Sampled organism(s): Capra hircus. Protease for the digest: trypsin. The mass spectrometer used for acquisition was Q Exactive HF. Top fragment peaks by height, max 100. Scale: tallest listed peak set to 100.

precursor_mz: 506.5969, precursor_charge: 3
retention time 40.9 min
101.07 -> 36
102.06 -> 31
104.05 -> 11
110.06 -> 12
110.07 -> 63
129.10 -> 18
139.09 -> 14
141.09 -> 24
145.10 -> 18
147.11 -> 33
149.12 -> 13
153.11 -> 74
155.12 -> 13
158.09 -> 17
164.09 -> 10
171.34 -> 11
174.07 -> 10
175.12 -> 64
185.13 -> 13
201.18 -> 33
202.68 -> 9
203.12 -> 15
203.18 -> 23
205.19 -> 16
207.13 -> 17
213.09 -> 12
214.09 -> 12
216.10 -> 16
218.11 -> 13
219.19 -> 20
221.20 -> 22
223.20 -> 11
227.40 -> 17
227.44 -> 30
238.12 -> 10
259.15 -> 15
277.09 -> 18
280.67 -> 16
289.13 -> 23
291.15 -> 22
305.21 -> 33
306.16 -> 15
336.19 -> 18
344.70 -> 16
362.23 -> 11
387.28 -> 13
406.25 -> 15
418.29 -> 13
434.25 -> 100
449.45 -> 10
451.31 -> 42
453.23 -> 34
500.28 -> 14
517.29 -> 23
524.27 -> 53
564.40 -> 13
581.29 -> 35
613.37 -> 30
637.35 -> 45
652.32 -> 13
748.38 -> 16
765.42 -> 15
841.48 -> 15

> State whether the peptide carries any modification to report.
Yes. Mods: an iTRAQ 8-plex tag on the N-terminus and oxidation on M2.

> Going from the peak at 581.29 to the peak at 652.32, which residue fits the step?
Observed difference: 71.03. Matching residue: alanine (A). Residue mass: 71.04.

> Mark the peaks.
immonium Q	101.07
immonium E	102.06
immonium M	104.05
y1-NH3	158.09
y1	175.12
y2-NH3	289.13
y2	306.16
a1	406.25
b1	434.25
y3	453.23
b2-CH4SO	517.29
y4	524.27
b2	581.29
y5	637.35
b3	652.32
y6-NH3	748.38
y6	765.42

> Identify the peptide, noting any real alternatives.
- (itraq8)-EM(ox)ATQLAFMR | 99%

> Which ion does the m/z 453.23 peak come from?
m/z 453.23 represents y3, namely the last 3 residues (FMR), charge 1+.